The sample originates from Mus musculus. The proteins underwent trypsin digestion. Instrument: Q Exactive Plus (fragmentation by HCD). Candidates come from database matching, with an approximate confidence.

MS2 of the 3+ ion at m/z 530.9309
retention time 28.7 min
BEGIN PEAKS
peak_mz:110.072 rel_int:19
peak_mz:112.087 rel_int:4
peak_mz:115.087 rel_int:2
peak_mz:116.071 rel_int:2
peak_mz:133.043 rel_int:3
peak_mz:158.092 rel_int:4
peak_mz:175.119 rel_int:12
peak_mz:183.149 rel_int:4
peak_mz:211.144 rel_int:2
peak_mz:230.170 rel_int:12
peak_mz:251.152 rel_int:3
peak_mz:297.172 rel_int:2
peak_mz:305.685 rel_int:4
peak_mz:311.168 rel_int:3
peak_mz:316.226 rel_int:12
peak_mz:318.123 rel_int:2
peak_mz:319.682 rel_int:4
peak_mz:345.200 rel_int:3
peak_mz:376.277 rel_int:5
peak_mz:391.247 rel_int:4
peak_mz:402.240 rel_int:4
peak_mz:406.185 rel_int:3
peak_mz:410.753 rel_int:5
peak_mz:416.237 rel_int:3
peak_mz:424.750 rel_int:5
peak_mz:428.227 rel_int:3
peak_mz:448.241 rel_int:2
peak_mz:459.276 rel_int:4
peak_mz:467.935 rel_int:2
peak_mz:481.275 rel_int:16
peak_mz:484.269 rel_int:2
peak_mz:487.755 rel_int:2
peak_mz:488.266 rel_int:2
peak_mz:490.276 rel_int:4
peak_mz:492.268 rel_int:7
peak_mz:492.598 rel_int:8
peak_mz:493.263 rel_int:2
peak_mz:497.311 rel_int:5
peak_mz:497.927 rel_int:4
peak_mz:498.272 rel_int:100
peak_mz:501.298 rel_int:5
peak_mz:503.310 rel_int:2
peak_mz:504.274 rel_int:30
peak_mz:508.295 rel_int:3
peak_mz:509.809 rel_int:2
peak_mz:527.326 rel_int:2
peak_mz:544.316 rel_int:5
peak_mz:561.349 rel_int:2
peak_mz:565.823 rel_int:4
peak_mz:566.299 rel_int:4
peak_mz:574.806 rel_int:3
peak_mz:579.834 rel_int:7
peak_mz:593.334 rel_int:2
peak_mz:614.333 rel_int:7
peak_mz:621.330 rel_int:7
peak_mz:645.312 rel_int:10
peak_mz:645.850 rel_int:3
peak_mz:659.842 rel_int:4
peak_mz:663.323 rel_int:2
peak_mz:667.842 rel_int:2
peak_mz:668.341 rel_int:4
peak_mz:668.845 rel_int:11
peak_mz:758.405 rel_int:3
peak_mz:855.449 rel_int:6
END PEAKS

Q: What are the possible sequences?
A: [TMT6plex]-DRHPLLGS[Phospho]AC[Carbamidomethyl]R
Estimated confidence: confident, 99%
Close rivals: -

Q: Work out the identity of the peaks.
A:
  110.072 immonium H
  112.087 immonium R-NH3
  133.043 immonium C(cam)
  158.092 y1-NH3
  175.119 y1
  183.149 internal PL-CO
  211.144 internal PL
  230.170 tag ion
  251.152 b2^2
  311.168 b3-NH3^2
  318.123 y2-NH3
  319.682 b3^2
  345.200 b1
  406.185 y3
  416.237 b5-NH3^2
  424.750 b5^2
  428.227 y8-H3PO4^2
  484.269 b2-NH3
  498.272 prec-H3PO4^3
  501.298 b2
  544.316 b8-H3PO4^2
  574.806 y10-H3PO4^2
  579.834 b9-H3PO4^2
  621.330 b3-NH3
  645.312 y6-H3PO4
  659.842 b10-H3PO4^2
  855.449 y8-H3PO4